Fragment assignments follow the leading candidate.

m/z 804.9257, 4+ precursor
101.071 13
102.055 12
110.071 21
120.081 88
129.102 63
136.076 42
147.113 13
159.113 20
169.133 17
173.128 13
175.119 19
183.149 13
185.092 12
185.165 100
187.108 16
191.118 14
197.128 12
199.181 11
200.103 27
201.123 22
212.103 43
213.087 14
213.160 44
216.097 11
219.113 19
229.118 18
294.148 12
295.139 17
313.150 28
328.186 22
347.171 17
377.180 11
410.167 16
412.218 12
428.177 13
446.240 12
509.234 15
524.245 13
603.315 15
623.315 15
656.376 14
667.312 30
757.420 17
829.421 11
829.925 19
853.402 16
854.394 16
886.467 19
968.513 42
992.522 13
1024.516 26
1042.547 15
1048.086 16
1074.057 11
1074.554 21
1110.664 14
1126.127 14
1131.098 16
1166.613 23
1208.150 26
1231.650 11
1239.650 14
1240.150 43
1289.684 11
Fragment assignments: 147.113 y1; 294.148 y2; 667.312 y5; 829.421 y13 2+; 1024.516 y16 2+; 1074.057 y17 2+; 1239.650 y20 2+; 213.160 b2; 328.186 b3; 886.467 b8; 129.102 y1-H2O; 603.315 y5-CH4SO; 1231.650 y10-CH4SO; 992.522 y16-CH4SO 2+; 185.165 a2; 295.139 internal PNT-H2O; 313.150 internal PNT; 377.180 internal VNY; 412.218 internal PNTV; 428.177 internal DPNT; 102.055 Imm-E; 120.081 Imm-F; 136.076 Imm-Y; 829.925 y13 2+ isotope; 1074.554 y17 2+ isotope
Sequence: VLDPNTVFALVNYISFKGKWEKPFEM[+15.9949]K
Confidence in the match: 90%
Error: +0.2 ppm
Matched intensity: 49%
Backbone bonds with an ion: 10 of 26
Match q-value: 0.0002
Protein: Alpha-1-antiproteinase (SERPINA1, P34955)
Observed mass: 3215.674 Da

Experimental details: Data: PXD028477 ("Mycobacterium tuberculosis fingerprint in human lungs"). Species listed for the study: Homo sapiens and Mycobacterium tuberculosis H37Rv. Sample conditions: material: exhaled breath condensate; extract: total protein, trypsin digest. Proteolysis was carried out with trypsin. Instrument: Q Exactive HF-X.